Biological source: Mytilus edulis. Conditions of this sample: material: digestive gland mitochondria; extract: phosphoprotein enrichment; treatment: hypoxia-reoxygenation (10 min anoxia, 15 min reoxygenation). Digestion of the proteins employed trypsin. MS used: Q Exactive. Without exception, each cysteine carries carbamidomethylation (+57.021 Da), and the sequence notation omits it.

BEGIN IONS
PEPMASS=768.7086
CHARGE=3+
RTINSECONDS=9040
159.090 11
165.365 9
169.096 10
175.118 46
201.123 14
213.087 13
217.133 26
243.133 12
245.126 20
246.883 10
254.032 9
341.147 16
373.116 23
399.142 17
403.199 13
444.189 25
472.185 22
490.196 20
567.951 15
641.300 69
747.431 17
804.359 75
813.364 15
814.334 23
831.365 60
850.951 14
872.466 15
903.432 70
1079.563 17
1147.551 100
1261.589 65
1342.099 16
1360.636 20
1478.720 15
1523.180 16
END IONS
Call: EM[Oxidation]NVINNIVNPFVYGFFDR (prob. 0.90)
Formula: C106H154N26O30S | Theoretical neutral mass: 2303.1045 Da | Mass error: -0.2 ppm | Backbone bonds with an ion: 8 of 18 | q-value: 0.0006 | Protein: CCKAR (MEDL_63944, A0A8S3VFB1) | Position in protein: 353-371 | Species: Mytilus edulis | Neutral mass: 2303.104 Da
Fragment ions: y(1) = 175.118 | b(2)-CH4SO = 213.087 | internal-PF-CO = 217.133 | internal-PF = 245.126 | b(3)-H2O = 373.116 | b(4)-H2O = 472.185 | b(4) = 490.196 | y(5) = 641.300 | y(6) = 804.359 | b(7)-H2O = 813.364 | b(7)-NH3 = 814.334 | b(7) = 831.365 | y(7) = 903.432 | y(9) = 1147.551 | y(10) = 1261.589